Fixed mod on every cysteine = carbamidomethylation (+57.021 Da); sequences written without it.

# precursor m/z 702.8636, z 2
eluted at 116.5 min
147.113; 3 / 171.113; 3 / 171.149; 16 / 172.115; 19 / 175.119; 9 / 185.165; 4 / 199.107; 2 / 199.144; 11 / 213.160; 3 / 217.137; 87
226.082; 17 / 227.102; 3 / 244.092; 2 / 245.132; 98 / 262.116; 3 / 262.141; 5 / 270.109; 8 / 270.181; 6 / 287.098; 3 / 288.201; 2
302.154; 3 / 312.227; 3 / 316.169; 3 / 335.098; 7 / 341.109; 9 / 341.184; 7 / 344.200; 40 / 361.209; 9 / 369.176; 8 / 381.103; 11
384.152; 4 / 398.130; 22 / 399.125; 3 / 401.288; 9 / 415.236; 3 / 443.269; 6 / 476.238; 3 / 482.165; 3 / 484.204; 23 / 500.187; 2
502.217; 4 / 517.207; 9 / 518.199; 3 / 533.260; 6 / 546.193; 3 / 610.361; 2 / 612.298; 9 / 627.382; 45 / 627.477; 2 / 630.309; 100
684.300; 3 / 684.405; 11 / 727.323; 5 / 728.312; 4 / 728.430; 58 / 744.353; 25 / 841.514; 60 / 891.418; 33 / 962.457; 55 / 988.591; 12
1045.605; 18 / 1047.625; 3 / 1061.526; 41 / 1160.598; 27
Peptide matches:
1) MLVVAFNPGDVDK: 99%
PTMs: none; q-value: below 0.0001; From protein: Thymidylate synthase (thyA, Q6MID2); Species: Bdellovibrio bacteriovorus
Identified fragments: 147.113 is y1 | 262.141 is y2 | 361.209 is y3 | 476.238 is y4 | 533.260 is y5 | 630.309 is y6 | 744.353 is y7 | 891.418 is y8 | 962.457 is y9 | 1061.526 is y10 | 1160.598 is y11 | 245.132 is b2 | 344.200 is b3 | 443.269 is b4 | 612.298 is y6-H2O | 727.323 is y7-NH3 | 217.137 is a2 | 171.113 is int(VA) | 171.149 is int(VV-CO) | 185.165 is int(LV-CO) | 199.144 is int(VV) | 213.160 is int(LV) | 262.116 is int(FN) | 270.109 is int(PGD) | 270.181 is int(VVA) | 312.227 is int(LVV) | 369.176 is int(PGDV) | 384.152 is int(NPGD) | 484.204 is int(PGDVD)

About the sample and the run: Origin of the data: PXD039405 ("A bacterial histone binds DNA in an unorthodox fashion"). Recorded for this sample: organism: Bdellovibrio bacteriovorus; material: cells; extract: whole cell extract; method: Q Exactive, HCD, 120 min gradient. Digested with trypsin. Fragmentation: HCD.